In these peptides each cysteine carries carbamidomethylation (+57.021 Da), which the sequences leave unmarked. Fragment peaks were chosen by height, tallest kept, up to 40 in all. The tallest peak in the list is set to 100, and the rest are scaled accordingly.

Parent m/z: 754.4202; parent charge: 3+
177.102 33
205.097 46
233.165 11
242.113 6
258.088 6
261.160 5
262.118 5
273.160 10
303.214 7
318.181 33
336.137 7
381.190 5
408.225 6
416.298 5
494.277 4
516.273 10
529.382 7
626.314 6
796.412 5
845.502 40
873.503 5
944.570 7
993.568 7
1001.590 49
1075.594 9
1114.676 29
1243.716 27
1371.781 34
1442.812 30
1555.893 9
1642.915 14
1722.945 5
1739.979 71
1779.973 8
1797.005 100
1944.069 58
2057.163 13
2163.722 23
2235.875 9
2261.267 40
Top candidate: GFLFGPSLAQELGVGCVLIRK, probability 99%
Share of listed intensity explained: 80%
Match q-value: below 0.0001
Neutral mass: 2260.239 Da
Order taken from the database: G1-F2, P6-S7, G15-V17, R20-K21
Peak assignments:
| m/z | ion |
|---|---|
| 303.214 | y2 |
| 416.298 | y3 |
| 529.382 | y4 |
| 845.502 | y7 |
| 944.570 | y8 |
| 1001.590 | y9 |
| 1114.676 | y10 |
| 1243.716 | y11 |
| 1371.781 | y12 |
| 1442.812 | y13 |
| 1555.893 | y14 |
| 1739.979 | y16 |
| 1797.005 | y17 |
| 1944.069 | y18 |
| 2057.163 | y19 |
| 205.097 | b2 |
| 318.181 | b3 |
| 1722.945 | y16-NH3 |
| 1779.973 | y17-NH3 |
| 177.102 | a2 |
| 233.165 | FL-CO internal |
| 242.113 | GPS internal |
| 261.160 | FL internal |
| 408.225 | FLF internal |
| 626.314 | PSLAQE internal |

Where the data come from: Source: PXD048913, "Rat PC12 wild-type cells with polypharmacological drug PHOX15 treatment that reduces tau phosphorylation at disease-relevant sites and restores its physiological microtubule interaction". Organism(s): Rattus norvegicus. The digesting enzyme was trypsin. The mass spectrometer was Q Exactive.